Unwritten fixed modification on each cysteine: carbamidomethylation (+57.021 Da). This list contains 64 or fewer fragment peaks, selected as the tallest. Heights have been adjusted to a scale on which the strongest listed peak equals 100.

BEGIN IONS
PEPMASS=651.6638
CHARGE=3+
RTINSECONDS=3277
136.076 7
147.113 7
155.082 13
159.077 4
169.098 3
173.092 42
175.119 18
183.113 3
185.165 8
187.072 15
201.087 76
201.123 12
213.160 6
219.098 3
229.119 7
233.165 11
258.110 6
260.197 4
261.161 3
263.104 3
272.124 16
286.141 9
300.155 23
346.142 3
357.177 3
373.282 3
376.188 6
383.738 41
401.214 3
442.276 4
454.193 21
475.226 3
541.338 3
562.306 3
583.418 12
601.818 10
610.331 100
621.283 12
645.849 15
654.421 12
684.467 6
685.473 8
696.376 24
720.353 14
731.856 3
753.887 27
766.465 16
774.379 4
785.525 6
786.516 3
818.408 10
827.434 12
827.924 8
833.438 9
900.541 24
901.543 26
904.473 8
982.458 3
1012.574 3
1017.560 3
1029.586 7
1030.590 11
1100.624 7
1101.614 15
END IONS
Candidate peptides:
1. ADLFDTAPPSGDPARPVAR: 99%
Molecular formula: C85H133N25O28 | Theoretical neutral mass: 1951.9752 Da | Error: -2.9 ppm | Neutral mass: 1951.970 Da | Order taken from the database: A1-D2, P8-D12, P13-R15, P16-A18
What each peak is: {"159.08": "a2", "175.12": "y1", "187.07": "b2", "300.16": "b3", "376.19": "int(DLF)", "383.74": "y7++", "442.28": "y4", "454.19": "int(PPSGD)", "601.82": "y12-NH3++", "610.33": "y12++", "645.85": "y13++", "696.38": "y14++", "753.89": "y15++", "766.47": "y7", "818.41": "y16-H2O++", "827.43": "y16++"}

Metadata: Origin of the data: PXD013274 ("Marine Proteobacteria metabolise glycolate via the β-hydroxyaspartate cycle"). The sample analysed here came from Paracoccus denitrificans PD1222. Digestion of the proteins employed trypsin. MS instrument: Q Exactive.